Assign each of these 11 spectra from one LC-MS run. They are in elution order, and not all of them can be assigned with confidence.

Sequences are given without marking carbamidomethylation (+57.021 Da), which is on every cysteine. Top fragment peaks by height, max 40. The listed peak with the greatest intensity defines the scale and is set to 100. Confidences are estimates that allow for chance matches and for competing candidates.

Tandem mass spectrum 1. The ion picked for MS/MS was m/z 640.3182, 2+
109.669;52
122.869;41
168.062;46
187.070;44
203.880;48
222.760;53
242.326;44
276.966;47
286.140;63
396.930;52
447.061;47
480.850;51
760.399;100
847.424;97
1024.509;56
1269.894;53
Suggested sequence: VGEFSGANK(gg)EK
Chance of being right: 70%
Other candidates: VGEFSGANKEK(gg) 20%
The fragments leave the site open.
Explained peaks (top candidate):
109.669;52 (n/a)
122.869;41 (n/a)
168.062;46 (n/a)
187.070;44 (n/a)
203.880;48 (n/a)
222.760;53 (n/a)
242.326;44 (n/a)
276.966;47 (n/a)
286.140;63 (b3)
396.930;52 (n/a)
447.061;47 (n/a)
480.850;51 (n/a)
760.399;100 (y6)
847.424;97 (y7)
1024.509;56 (n/a)
1269.894;53 (n/a)

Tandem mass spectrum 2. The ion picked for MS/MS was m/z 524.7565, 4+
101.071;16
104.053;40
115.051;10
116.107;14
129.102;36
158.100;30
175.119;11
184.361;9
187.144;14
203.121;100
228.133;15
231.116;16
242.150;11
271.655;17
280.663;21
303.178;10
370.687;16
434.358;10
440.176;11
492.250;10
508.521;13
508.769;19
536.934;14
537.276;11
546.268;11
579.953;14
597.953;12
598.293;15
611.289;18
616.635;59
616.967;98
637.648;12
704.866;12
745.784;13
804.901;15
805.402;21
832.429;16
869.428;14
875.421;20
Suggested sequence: MVQEAEK(gg)YKAEDEKQR
Chance of being right: 70%
Other candidates: MVQEAEKYK(gg)AEDEKQR 25%
The fragments leave the site open.
Explained peaks (top candidate):
101.071;16 (immonium Q)
104.053;40 (immonium M)
115.051;10 (n/a)
116.107;14 (n/a)
129.102;36 (n/a)
158.100;30 (n/a)
175.119;11 (y1)
184.361;9 (n/a)
187.144;14 (n/a)
203.121;100 (a2)
228.133;15 (n/a)
231.116;16 (b2)
242.150;11 (n/a)
271.655;17 (y4-H2O++)
280.663;21 (y4++)
303.178;10 (y2)
370.687;16 (n/a)
434.358;10 (n/a)
440.176;11 (n/a)
492.250;10 (int. YKAE)
508.521;13 (n/a)
508.769;19 (n/a)
536.934;14 (y12+++)
537.276;11 (n/a)
546.268;11 (n/a)
579.953;14 (y13+++)
597.953;12 (n/a)
598.293;15 (n/a)
611.289;18 (b9++)
616.635;59 (n/a)
616.967;98 (n/a)
637.648;12 (n/a)
704.866;12 (y10++)
745.784;13 (n/a)
804.901;15 (y12++)
805.402;21 (y12++ isotope)
832.429;16 (n/a)
869.428;14 (y13++)
875.421;20 (y7)

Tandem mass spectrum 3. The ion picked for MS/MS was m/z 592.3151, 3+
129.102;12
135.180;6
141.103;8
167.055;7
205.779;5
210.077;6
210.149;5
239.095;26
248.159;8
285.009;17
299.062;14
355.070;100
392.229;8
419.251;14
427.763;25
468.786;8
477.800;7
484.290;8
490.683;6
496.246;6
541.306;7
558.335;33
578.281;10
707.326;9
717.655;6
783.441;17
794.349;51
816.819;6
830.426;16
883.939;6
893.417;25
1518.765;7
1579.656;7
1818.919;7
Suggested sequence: RIVDGK(gg)VVSETNDTK
Chance of being right: 99%
Elemental formula: C73H127N23O28
Calculated mass: 1773.9221 Da
Intensity explained: 31%
Backbone bonds with an ion: 8 of 14
Explained peaks:
129.102;12 (y1-H2O)
135.180;6 (n/a)
141.103;8 (n/a)
167.055;7 (n/a)
205.779;5 (n/a)
210.077;6 (n/a)
210.149;5 (n/a)
239.095;26 (n/a)
248.159;8 (y2)
285.009;17 (n/a)
299.062;14 (n/a)
355.070;100 (n/a)
392.229;8 (b6++)
419.251;14 (n/a)
427.763;25 (n/a)
468.786;8 (n/a)
477.800;7 (n/a)
484.290;8 (b4)
490.683;6 (n/a)
496.246;6 (n/a)
541.306;7 (b5)
558.335;33 (n/a)
578.281;10 (y5)
707.326;9 (y6)
717.655;6 (n/a)
783.441;17 (b6)
794.349;51 (y7)
816.819;6 (n/a)
830.426;16 (n/a)
883.939;6 (n/a)
893.417;25 (y8)
1518.765;7 (n/a)
1579.656;7 (n/a)
1818.919;7 (n/a)

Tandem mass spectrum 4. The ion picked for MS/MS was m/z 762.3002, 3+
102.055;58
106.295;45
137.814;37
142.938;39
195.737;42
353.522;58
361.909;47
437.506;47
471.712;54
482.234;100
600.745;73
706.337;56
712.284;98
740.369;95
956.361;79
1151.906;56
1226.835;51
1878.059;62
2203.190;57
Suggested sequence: K(gg)FNHDGEEEEEDDDYGSR
Chance of being right: 90%
Elemental formula: C92H129N27O42
Calculated mass: 2283.8788 Da
Intensity explained: 40%
Backbone bonds with an ion: 5 of 17
Explained peaks:
102.055;58 (immonium E)
106.295;45 (n/a)
137.814;37 (n/a)
142.938;39 (n/a)
195.737;42 (n/a)
353.522;58 (n/a)
361.909;47 (n/a)
437.506;47 (n/a)
471.712;54 (b7++)
482.234;100 (y4)
600.745;73 (b9++)
706.337;56 (n/a)
712.284;98 (y6)
740.369;95 (n/a)
956.361;79 (y8)
1151.906;56 (n/a)
1226.835;51 (n/a)
1878.059;62 (n/a)
2203.190;57 (n/a)

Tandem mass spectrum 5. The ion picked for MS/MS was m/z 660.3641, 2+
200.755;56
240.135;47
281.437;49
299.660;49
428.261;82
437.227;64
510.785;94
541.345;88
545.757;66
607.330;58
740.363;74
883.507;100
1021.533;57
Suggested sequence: K(gg)GHAVGDIPGVR
Chance of being right: 90%
Elemental formula: C56H94N20O17
Calculated mass: 1318.7106 Da
Intensity explained: 55%
Backbone bonds with an ion: 5 of 11
Explained peaks:
200.755;56 (n/a)
240.135;47 (n/a)
281.437;49 (n/a)
299.660;49 (n/a)
428.261;82 (y4)
437.227;64 (b3)
510.785;94 (y10++)
541.345;88 (y5)
545.757;66 (n/a)
607.330;58 (b5)
740.363;74 (n/a)
883.507;100 (y9)
1021.533;57 (n/a)

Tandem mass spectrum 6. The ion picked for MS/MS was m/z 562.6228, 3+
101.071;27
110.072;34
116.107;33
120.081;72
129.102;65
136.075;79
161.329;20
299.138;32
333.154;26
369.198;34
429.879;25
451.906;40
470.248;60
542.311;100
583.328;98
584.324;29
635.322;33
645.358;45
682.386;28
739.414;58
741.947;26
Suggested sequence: QGFPM(ox)K(gg)QGVLTHGR
Chance of being right: 90%
Elemental formula: C72H116N24O21S
Calculated mass: 1684.8468 Da
Intensity explained: 47%
Backbone bonds with an ion: 5 of 13
Explained peaks:
101.071;27 (a1)
110.072;34 (immonium H)
116.107;33 (n/a)
120.081;72 (immonium F)
129.102;65 (n/a)
136.075;79 (n/a)
161.329;20 (n/a)
299.138;32 (n/a)
333.154;26 (b3)
369.198;34 (y3)
429.879;25 (n/a)
451.906;40 (y11+++)
470.248;60 (y4)
542.311;100 (n/a)
583.328;98 (y5)
584.324;29 (n/a)
635.322;33 (n/a)
645.358;45 (n/a)
682.386;28 (n/a)
739.414;58 (y7)
741.947;26 (n/a)

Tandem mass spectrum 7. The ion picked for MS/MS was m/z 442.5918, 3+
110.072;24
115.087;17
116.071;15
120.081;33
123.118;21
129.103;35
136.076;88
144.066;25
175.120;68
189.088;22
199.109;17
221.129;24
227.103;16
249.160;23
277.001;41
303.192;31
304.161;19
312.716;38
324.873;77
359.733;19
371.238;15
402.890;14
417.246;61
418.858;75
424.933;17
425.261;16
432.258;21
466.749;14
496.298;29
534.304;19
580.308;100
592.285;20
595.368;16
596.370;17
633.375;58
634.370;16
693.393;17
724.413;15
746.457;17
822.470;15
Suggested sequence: KK(gg)YVIYIER
Chance of being right: 90%
Other candidates: K(gg)KYVIYIER 5%
The fragments leave the site open.
Elemental formula: C62H100N16O16
Calculated mass: 1324.7503 Da
Intensity explained: 38%
Backbone bonds with an ion: 7 of 8
Explained peaks (top candidate):
110.072;24 (n/a)
115.087;17 (n/a)
116.071;15 (n/a)
120.081;33 (n/a)
123.118;21 (n/a)
129.103;35 (n/a)
136.076;88 (immonium Y)
144.066;25 (n/a)
175.120;68 (y1)
189.088;22 (n/a)
199.109;17 (n/a)
221.129;24 (n/a)
227.103;16 (n/a)
249.160;23 (n/a)
277.001;41 (n/a)
303.192;31 (n/a)
304.161;19 (y2)
312.716;38 (n/a)
324.873;77 (n/a)
359.733;19 (n/a)
371.238;15 (b2)
402.890;14 (n/a)
417.246;61 (y3)
418.858;75 (n/a)
424.933;17 (n/a)
425.261;16 (n/a)
432.258;21 (n/a)
466.749;14 (n/a)
496.298;29 (n/a)
534.304;19 (b3)
580.308;100 (y4)
592.285;20 (n/a)
595.368;16 (n/a)
596.370;17 (n/a)
633.375;58 (b4)
634.370;16 (n/a)
693.393;17 (y5)
724.413;15 (n/a)
746.457;17 (b5)
822.470;15 (n/a)

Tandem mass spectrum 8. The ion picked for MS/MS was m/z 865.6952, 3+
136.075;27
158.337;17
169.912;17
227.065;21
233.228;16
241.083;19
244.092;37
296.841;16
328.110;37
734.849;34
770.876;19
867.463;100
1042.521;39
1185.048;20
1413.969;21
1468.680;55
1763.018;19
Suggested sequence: DQEEEM(ox)DYAPDDVYDYK(gg)IAR
Chance of being right: 60%
Other candidates: something else 40%
Explained peaks:
136.075;27 (immonium Y)
158.337;17 (n/a)
169.912;17 (n/a)
227.065;21 (b2-NH3)
233.228;16 (n/a)
241.083;19 (n/a)
244.092;37 (b2)
296.841;16 (n/a)
328.110;37 (n/a)
734.849;34 (y11++)
770.876;19 (n/a)
867.463;100 (n/a)
1042.521;39 (y7)
1185.048;20 (n/a)
1413.969;21 (n/a)
1468.680;55 (y11)
1763.018;19 (n/a)

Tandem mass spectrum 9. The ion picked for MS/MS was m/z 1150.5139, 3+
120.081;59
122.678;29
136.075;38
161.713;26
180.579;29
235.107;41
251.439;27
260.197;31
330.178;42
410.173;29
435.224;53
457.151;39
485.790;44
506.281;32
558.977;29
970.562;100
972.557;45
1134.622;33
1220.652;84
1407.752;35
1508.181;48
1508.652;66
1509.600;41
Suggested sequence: FSISPDEDSSSYSSNSDFNYSYPTK(gg)QAALK
Chance of being right: 60%
Other candidates: something else 40%
Explained peaks:
120.081;59 (immonium F)
122.678;29 (n/a)
136.075;38 (immonium Y)
161.713;26 (n/a)
180.579;29 (n/a)
235.107;41 (b2)
251.439;27 (n/a)
260.197;31 (y2)
330.178;42 (b3-H2O)
410.173;29 (n/a)
435.224;53 (b4)
457.151;39 (n/a)
485.790;44 (y8++)
506.281;32 (n/a)
558.977;29 (n/a)
970.562;100 (y8)
972.557;45 (n/a)
1134.622;33 (n/a)
1220.652;84 (y10)
1407.752;35 (n/a)
1508.181;48 (y26++)
1508.652;66 (n/a)
1509.600;41 (n/a)

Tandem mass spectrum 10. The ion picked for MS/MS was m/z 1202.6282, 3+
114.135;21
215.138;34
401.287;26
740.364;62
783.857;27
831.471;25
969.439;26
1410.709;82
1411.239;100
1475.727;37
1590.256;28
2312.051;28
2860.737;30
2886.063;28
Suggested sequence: TITLEVEPSDTIENVKAKIQDK(gg)EGIPPDQQR
Chance of being right: 30%
Other candidates: TITLEVEPSDTIENVKAK(gg)IQDKEGIPPDQQR 20%; TITLEVEPSDTIENVK(gg)AKIQDKEGIPPDQQR 10%; something else 40%
The fragments leave the site open.
Explained peaks (top candidate):
114.135;21 (n/a)
215.138;34 (b2)
401.287;26 (n/a)
740.364;62 (y6)
783.857;27 (n/a)
831.471;25 (n/a)
969.439;26 (n/a)
1410.709;82 (y24++)
1411.239;100 (n/a)
1475.727;37 (n/a)
1590.256;28 (n/a)
2312.051;28 (n/a)
2860.737;30 (n/a)
2886.063;28 (n/a)

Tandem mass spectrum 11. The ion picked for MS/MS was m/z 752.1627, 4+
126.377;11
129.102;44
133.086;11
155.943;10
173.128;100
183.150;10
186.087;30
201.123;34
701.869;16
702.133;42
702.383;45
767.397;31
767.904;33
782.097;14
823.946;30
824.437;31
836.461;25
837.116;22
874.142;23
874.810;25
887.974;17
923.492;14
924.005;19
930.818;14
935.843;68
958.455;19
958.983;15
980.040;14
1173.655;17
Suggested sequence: TVGQLYKEQLAKLMATLRNTNPNFVR
Chance of being right: 90%
Elemental formula: C133H221N39O38S
Calculated mass: 3004.6280 Da
Intensity explained: 72%
Backbone bonds with an ion: 11 of 25
Explained peaks:
126.377;11 (n/a)
129.102;44 (n/a)
133.086;11 (n/a)
155.943;10 (n/a)
173.128;100 (a2)
183.150;10 (n/a)
186.087;30 (int. GQ)
201.123;34 (b2)
701.869;16 (y12++)
702.133;42 (y24++++)
702.383;45 (y24++++ isotope)
767.397;31 (y13++)
767.904;33 (y13++ isotope)
782.097;14 (y20+++)
823.946;30 (y14++)
824.437;31 (b22+++)
836.461;25 (y21+++)
837.116;22 (n/a)
874.142;23 (y22+++)
874.810;25 (n/a)
887.974;17 (y15++)
923.492;14 (y16++)
924.005;19 (n/a)
930.818;14 (n/a)
935.843;68 (y24+++)
958.455;19 (n/a)
958.983;15 (n/a)
980.040;14 (y17++)
1173.655;17 (n/a)

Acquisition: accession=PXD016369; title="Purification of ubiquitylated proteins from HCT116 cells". Sample source (organism): Homo sapiens. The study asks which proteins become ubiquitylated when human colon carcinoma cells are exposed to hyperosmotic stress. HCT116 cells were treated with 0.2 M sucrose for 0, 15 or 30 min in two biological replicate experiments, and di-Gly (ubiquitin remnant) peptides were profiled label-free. Sample conditions: strain: HCT116; material: cells; health: colon carcinoma; treatment: untreated; dose: 0 M; time: 0 min; extract: di-Gly peptide enrichment of TUBE-captured ubiquitylated proteins. The enzyme used for digestion was trypsin. The instrument used was Q Exactive.